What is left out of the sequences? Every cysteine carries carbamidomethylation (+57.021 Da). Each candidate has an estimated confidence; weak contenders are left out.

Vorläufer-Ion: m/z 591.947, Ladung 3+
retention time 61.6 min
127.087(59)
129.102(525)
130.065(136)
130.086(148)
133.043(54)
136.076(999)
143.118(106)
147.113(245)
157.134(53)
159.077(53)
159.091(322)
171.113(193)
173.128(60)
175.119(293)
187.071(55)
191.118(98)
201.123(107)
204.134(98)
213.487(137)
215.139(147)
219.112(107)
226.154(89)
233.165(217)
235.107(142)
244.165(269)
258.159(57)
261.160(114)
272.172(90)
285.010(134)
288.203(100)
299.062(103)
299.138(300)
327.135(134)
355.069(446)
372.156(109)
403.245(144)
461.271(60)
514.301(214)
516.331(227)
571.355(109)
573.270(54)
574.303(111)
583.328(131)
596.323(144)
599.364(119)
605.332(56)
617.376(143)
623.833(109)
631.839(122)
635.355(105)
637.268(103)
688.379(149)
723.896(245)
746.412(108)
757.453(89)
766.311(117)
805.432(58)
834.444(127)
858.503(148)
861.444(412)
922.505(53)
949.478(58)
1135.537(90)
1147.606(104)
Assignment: RVFITEDFEDM(ox)MPK
ID confidence: 55%
Could also be: RVFITEDFEDMM(ox)PK [40%]
Source protein: Histidine kinase/HSP90-like ATPase domain-containing protein (DPMN_005153, A0A9D4MS56) | Residues: 416-429 | Precursor neutral mass: 1772.819 Da
Interpreted peaks under the best match:
m/z 147.11: y1 +K
m/z 244.17: y2 +P
m/z 637.27: y5 +DM(ox)M
m/z 766.31: y6 +E
m/z 403.25: b3 +RVF
m/z 516.33: b4 +I
m/z 617.38: b5 +T
m/z 746.41: b6 +E
m/z 861.44: b7 +D
m/z 129.10: y1-H2O
m/z 130.09: y1-NH3
m/z 226.15: y2-H2O
m/z 573.27: y5-CH4SO
m/z 599.36: b5-H2O

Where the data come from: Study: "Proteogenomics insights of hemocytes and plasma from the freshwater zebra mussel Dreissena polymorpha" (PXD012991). In terms of species, the sample is from Dreissena polymorpha. Protein cleavage by trypsin. The measurements were made on Q Exactive.